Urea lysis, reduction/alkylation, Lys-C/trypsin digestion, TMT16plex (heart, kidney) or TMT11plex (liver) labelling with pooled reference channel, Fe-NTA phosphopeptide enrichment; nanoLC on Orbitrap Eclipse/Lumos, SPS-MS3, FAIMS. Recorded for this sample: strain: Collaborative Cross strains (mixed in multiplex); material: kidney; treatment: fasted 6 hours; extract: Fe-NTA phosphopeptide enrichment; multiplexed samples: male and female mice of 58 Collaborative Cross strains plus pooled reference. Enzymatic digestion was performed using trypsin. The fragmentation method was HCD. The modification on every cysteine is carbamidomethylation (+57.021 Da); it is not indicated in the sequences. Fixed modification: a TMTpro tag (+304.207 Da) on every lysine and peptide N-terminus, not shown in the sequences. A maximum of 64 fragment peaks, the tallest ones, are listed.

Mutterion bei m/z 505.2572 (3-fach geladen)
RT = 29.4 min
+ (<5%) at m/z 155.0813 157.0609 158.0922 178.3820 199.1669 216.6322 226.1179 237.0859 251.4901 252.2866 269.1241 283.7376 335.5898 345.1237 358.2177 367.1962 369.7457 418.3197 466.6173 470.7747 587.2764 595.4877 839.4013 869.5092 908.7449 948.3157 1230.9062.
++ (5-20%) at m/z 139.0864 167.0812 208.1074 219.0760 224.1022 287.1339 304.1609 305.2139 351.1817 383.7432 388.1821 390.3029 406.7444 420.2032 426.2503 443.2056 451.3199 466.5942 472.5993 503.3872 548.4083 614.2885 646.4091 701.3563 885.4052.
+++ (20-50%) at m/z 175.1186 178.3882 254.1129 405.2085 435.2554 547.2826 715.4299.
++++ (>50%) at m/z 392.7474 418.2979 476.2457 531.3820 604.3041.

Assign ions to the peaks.
y1 at 175.1186 | y2 at 304.1609 | y3 at 405.2085 | y4 at 476.2457 | y5 at 547.2826 | y6 at 604.3041 | y7 at 701.3563 | y7(2+) at 351.1817 | b1 at 418.2979 | b2 at 531.3820 | b3 at 646.4091 | y1-NH3 at 158.0922 | y2-NH3 at 287.1339 | y3-NH3 at 388.1821 | y6-NH3 at 587.2764 | y9-H3PO4 at 885.4052 | y9-H3PO4(2+) at 443.2056 | b4-H3PO4 at 715.4299 | b6-H3PO4 at 869.5092 | a1 at 390.3029 | a2 at 503.3872 | p-H3PO4(3+) at 472.5993 | int PG at 155.0813 | int PGA at 226.1179 | whole tag at 305.2139

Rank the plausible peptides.
1) LLDS(+79.97)PGAATER, probability 0.99

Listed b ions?
b1, b2 and b3.